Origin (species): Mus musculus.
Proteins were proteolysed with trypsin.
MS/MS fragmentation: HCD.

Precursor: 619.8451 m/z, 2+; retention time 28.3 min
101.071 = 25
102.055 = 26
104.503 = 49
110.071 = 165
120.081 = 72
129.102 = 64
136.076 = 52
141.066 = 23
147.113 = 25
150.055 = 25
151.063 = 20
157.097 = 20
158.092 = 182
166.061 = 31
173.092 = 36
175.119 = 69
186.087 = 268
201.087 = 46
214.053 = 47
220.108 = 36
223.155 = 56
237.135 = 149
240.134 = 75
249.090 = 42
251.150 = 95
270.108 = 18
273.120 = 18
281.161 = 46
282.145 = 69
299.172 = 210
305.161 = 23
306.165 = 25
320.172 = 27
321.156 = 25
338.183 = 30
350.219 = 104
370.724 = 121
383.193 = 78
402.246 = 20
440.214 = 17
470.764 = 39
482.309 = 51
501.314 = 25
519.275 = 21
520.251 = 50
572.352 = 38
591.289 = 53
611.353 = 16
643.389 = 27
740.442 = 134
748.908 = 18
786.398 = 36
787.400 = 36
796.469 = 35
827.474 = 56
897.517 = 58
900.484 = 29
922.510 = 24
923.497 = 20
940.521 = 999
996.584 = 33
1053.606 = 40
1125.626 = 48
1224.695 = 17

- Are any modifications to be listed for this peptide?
  Yep: oxidation on P4.

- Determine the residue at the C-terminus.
  R (arginine).

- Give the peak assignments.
  m/z 129.102: int. GV-CO
m/z 157.097: int. GV
m/z 158.092: a2
m/z 173.092: int. P[Oxidation]S-CO
m/z 175.119: y1
m/z 186.087: b2
m/z 201.087: int. P[Oxidation]S
m/z 240.134: int. PAA
m/z 281.161: b3-H2O
m/z 282.145: b3-NH3
m/z 299.172: b3
m/z 370.724: y8²⁺
m/z 402.246: y4
m/z 440.214: int. P[Oxidation]SPAA
m/z 470.764: y10²⁺
m/z 501.314: y5
m/z 572.352: y6
m/z 643.389: y7
m/z 740.442: y8
m/z 827.474: y9
m/z 922.510: y10-H2O
m/z 923.497: y10-NH3
m/z 940.521: y10
m/z 1053.606: y11

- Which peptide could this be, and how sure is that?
  NALP[Oxidation]SPAAVAGVR
Certainty: 0.90

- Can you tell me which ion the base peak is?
  mz=940.521; ion=y10; description=the last 10 residues (PSPAAVAGVR), charge 1+